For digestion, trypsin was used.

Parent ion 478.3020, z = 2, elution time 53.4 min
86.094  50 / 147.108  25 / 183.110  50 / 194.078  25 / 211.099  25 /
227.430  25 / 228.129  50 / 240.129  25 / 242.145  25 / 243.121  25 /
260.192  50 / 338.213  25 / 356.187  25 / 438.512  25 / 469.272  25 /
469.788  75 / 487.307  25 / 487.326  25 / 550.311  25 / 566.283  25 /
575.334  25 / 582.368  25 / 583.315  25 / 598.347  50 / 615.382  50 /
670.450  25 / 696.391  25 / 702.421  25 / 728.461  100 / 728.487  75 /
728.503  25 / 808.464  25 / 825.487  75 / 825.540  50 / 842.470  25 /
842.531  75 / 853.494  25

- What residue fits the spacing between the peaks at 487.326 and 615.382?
  The interval measures 128.056 and matches glutamine (Q), residue mass 128.059.

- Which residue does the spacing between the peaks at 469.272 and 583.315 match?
  A residue mass of 114.043, that of asparagine (N), matches the observed gap of 114.043.

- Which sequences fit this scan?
  LNLQNLLK (0.98)

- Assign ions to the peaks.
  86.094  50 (imm. L/I) / 147.108  25 (?) / 183.110  50 (?) / 194.078  25 (?) / 211.099  25 (?) /
227.430  25 (?) / 228.129  50 (b2) / 240.129  25 (?) / 242.145  25 (?) / 243.121  25 (?) /
260.192  50 (y2) / 338.213  25 (?) / 356.187  25 (int NLQ) / 438.512  25 (?) / 469.272  25 (b4) /
469.788  75 (prec-NH3++) / 487.307  25 (?) / 487.326  25 (y4) / 550.311  25 (?) / 566.283  25 (b5-NH3) /
575.334  25 (?) / 582.368  25 (?) / 583.315  25 (b5) / 598.347  50 (y5-NH3) / 615.382  50 (y5) /
670.450  25 (?) / 696.391  25 (b6) / 702.421  25 (?) / 728.461  100 (y6) / 728.487  75 (?) /
728.503  25 (?) / 808.464  25 (?) / 825.487  75 (y7-NH3) / 825.540  50 (?) / 842.470  25 (?) /
842.531  75 (?) / 853.494  25 (?)

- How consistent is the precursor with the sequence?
  The theoretical m/z is 478.3004, which gives an error of +3.4 ppm.